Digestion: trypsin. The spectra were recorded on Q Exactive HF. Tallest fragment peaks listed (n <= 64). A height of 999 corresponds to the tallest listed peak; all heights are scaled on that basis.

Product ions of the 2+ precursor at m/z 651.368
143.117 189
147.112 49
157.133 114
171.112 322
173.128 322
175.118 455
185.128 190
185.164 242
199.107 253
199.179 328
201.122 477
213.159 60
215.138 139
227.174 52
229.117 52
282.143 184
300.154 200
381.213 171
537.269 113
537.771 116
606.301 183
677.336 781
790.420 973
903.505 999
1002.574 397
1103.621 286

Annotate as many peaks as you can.
175.12 (y1+ +R); 606.30 (y5+); 677.34 (y6+ +A); 790.42 (y7+ +L); 903.51 (y8+ +L); 1002.57 (y9+ +V); 1103.62 (y10+ +T); 199.11 (b2+ +TP); 300.15 (b3+ +T); 282.14 (b3-H2O+); 381.21 (b4-H2O+); 171.11 (a2+); 157.13 (LA-CO internal); 173.13 (TV-CO internal); 185.13 (LA internal); 185.16 (VL-CO internal); 199.18 (LL-CO internal); 201.12 (TV internal); 213.16 (VL internal); 227.17 (LL internal)

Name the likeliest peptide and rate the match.
1. TPTVLLAC[+57.0215]LGTR, confident, 99%

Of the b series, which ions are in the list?
b2 and b3.

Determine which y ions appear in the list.
y1, y5, y6, y7, y8, y9 and y10.